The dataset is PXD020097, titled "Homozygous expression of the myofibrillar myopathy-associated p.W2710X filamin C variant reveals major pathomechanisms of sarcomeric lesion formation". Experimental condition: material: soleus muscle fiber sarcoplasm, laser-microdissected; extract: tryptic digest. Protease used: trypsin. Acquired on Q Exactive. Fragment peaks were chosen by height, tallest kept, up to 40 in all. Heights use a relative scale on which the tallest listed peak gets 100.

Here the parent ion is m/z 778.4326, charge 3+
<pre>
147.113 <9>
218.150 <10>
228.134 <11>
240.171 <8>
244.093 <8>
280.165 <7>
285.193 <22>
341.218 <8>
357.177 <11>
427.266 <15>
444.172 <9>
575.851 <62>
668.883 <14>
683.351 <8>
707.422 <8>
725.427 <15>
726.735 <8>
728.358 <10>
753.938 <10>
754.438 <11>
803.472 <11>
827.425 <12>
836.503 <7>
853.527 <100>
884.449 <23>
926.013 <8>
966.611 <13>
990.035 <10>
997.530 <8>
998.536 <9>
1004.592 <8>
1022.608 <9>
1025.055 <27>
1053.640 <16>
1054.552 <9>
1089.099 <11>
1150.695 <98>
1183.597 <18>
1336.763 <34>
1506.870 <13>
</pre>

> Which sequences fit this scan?
[Carbamidomethyl]-VKAENEVGIGEPSLPSRPVVAK
How sure: 0.85
Alternatives: other (confidence 0.15)

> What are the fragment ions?
147.113: y1+
218.150: y2+
228.134: int(GIG)
244.093: int(EN)
285.193: b2+
357.177: int(GIGE)
427.266: y8++
444.172: int(AENE)
575.851: y11++
668.883: y13++
725.427: y14++
728.358: b6+
753.938: y15++
754.438: y15++ isotope
803.472: y16++
827.425: b7+
836.503: y8-NH3+
853.527: y8+
884.449: b8+
966.611: y9+
997.530: b9+
998.536: b9+ isotope
1025.055: y20++
1053.640: y10+
1054.552: b10+
1089.099: y21++
1150.695: y11+
1183.597: b11+
1336.763: y13+
1506.870: y15+

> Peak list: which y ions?
y1, y2, y8, y9, y10, y11, y13, y14, y15, y16, y20 and y21.

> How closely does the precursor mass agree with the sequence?
The calculated m/z comes out at 778.4323, for an error of +0.4 ppm.